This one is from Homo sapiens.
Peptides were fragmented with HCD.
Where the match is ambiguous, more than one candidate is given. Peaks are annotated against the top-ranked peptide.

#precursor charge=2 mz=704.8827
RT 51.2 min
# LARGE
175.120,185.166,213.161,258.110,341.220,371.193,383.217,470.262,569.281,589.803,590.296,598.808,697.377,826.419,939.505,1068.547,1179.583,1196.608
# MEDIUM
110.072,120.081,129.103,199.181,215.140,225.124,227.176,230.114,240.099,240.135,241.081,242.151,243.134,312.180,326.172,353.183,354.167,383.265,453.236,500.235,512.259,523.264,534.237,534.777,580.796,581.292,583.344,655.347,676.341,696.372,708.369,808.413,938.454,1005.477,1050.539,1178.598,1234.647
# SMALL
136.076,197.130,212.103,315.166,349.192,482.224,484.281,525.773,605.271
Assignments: [(175.12, "y1 +R"), (312.18, "y2 +H"), (383.22, "y3 +A"), (512.26, "y4 +E"), (569.28, "y5 +G"), (697.38, "y6 +K"), (349.19, "y6++"), (826.42, "y7 +E"), (939.51, "y8 +L"), (1068.55, "y9 +E"), (534.78, "y9++"), (1196.61, "y10 +Q"), (598.81, "y10++"), (655.35, "y11++ +I"), (213.16, "b2 +VI"), (341.22, "b3 +Q"), (470.26, "b4 +E"), (583.34, "b5 +L"), (1234.65, "b11"), (808.41, "y7-H2O"), (1050.54, "y9-H2O"), (525.77, "y9-H2O++"), (1178.60, "y10-H2O"), (1179.58, "y10-NH3"), (589.80, "y10-H2O++"), (590.30, "y10-NH3++"), (453.24, "b4-NH3"), (185.17, "a2"), (696.37, "prec-NH3++"), (215.14, "EL-CO internal"), (225.12, "EL-H2O internal"), (230.11, "QE-CO internal"), (240.10, "QE-H2O internal"), (242.15, "IQ internal"), (243.13, "EL internal"), (258.11, "QE internal"), (315.17, "EKG internal"), (353.18, "IQE-H2O internal"), (371.19, "IQE internal"), (484.28, "IQEL internal"), (500.24, "QELE internal"), (110.07, "immonium H")]
Proposed sequence: VIQELEKGEAHR (very high, 99%)
Mods: none; Error: +2.7 ppm; Matched intensity: 86%; Taxon: Homo sapiens; Order taken from the database: none